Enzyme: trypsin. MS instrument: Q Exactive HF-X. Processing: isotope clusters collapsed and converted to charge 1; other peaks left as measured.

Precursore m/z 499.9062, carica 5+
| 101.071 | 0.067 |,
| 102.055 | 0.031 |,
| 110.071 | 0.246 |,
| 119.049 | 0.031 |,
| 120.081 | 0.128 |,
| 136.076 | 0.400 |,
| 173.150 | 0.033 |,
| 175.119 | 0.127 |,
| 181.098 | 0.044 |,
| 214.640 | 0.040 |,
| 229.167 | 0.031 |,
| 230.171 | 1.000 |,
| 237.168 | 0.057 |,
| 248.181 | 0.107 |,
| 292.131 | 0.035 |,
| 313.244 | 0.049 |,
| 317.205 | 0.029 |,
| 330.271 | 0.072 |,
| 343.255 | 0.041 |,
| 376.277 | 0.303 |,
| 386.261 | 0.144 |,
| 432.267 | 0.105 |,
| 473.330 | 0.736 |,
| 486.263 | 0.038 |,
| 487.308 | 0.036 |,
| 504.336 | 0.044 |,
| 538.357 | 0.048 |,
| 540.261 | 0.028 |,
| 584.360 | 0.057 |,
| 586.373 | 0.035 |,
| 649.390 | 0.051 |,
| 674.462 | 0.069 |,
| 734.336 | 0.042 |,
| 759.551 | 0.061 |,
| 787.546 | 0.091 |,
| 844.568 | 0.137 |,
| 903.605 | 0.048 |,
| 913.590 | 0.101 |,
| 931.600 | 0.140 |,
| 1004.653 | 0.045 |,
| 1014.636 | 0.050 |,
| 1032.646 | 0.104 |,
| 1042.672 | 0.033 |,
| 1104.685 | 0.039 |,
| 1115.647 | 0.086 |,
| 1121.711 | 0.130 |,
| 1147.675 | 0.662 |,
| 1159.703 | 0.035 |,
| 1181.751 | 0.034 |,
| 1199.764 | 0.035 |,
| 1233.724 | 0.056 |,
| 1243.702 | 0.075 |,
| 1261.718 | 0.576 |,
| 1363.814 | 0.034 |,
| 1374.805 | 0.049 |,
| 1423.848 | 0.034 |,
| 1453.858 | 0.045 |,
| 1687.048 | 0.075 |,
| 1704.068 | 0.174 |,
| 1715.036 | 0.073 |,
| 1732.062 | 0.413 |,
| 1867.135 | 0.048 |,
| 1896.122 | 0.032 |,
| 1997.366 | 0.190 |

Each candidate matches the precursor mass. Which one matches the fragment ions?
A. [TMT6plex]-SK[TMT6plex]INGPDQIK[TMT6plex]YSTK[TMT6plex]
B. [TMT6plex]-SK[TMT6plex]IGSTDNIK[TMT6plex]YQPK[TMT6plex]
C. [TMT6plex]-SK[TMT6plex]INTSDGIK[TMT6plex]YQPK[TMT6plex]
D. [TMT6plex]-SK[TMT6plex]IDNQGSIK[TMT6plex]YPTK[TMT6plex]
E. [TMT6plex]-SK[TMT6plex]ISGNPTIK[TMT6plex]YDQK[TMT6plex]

B; [TMT6plex]-SK[TMT6plex]IGSTDNIK[TMT6plex]YQPK[TMT6plex]. Match counts for b and y ions: 4 for A, 14 for B, 10 for C, 4 for D and 6 for E.

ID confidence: firm
Fragment annotation: {"y1 +K[TMT6plex]": 376.277, "y2 +P": 473.330, "y2++": 237.168, "y5 +K[TMT6plex]YQ": 1121.711, "b1 +[TMT6plex]-S": 317.205, "b2 +K[TMT6plex]": 674.462, "b3 +I": 787.546, "b4 +G": 844.568, "b5 +S": 931.600, "b6 +T": 1032.646, "b7 +D": 1147.675, "b8 +N": 1261.718, "b9 +I": 1374.805, "b10 +K[TMT6plex]": 1732.062, "y3-NH3": 584.360, "y5-NH3": 1104.685, "b5-H2O": 913.590, "b6-H2O": 1014.636, "b8-H2O": 1243.702, "b10-NH3": 1715.036, "a3": 759.551, "a5": 903.605, "a6": 1004.653, "a8": 1233.724, "a10": 1704.068, "int(YQ)": 292.131, "int(K[TMT6plex]YQ)": 649.390, "Q immonium": 101.071, "Y immonium": 136.076, "cleaved tag": 230.171}